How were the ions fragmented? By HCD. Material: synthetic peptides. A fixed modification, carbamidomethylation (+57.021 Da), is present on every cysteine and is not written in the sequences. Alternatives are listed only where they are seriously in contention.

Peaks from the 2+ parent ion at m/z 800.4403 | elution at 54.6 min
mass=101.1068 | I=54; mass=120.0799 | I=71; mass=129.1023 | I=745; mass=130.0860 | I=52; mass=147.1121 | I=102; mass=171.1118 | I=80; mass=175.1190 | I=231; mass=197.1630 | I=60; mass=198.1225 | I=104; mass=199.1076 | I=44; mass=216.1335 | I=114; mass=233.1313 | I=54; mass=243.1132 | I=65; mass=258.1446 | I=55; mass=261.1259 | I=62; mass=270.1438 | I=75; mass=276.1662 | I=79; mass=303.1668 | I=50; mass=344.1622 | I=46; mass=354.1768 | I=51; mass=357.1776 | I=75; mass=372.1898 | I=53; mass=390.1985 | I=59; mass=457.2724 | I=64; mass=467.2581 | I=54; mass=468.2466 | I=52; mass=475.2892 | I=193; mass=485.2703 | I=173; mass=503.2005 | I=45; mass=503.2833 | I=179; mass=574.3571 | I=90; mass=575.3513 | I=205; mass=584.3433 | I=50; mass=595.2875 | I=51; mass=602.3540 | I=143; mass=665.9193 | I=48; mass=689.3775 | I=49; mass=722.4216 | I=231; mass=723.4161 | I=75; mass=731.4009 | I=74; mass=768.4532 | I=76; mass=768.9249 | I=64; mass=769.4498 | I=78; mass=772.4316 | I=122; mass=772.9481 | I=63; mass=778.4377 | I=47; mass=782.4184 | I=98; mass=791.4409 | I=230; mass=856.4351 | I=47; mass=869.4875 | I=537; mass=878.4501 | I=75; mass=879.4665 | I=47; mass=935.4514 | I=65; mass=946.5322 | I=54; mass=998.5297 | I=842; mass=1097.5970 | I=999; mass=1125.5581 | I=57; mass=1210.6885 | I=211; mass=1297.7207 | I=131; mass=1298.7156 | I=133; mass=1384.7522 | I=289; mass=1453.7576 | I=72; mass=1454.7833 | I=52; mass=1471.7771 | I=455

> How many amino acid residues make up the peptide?
The peptide is 14 residues long.

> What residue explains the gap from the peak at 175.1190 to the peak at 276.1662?
Difference 101.0472, in line with threonine (T) (residue mass 101.0477).

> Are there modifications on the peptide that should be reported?
No reportable modification.

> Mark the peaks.
a1 (101.1068) | immonium F (120.0799) | y1 (175.1190) | b2-H2O (198.1225) | b2-NH3 (199.1076) | b2 (216.1335) | y2 (276.1662) | b3 (303.1668) | b4-H2O (372.1898) | b4 (390.1985) | a5 (475.2892) | b5-H2O (485.2703) | b5 (503.2833) | a6 (574.3571) | y5 (575.3513) | b6-H2O (584.3433) | b6 (602.3540) | y6 (722.4216) | b7 (731.4009) | precursor-H2O++ (791.4409) | y7 (869.4875) | b8 (878.4501) | y8 (998.5297) | y9 (1097.5970) | y10 (1210.6885) | y11 (1297.7207) | y11 M+1 (1298.7156) | y12 (1384.7522) | y13-H2O (1453.7576) | y13 (1471.7771)

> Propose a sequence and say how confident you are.
KSSSIVEFFSLVTR
Reliability: almost certain, 99%

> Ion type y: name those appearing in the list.
y1, y2, y5, y6, y7, y8, y9, y10, y11, y12 and y13.

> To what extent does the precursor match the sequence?
The error is -0.5 ppm, given a calculated m/z of 800.4407.

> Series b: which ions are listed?
b2, b3, b4, b5, b6, b7 and b8.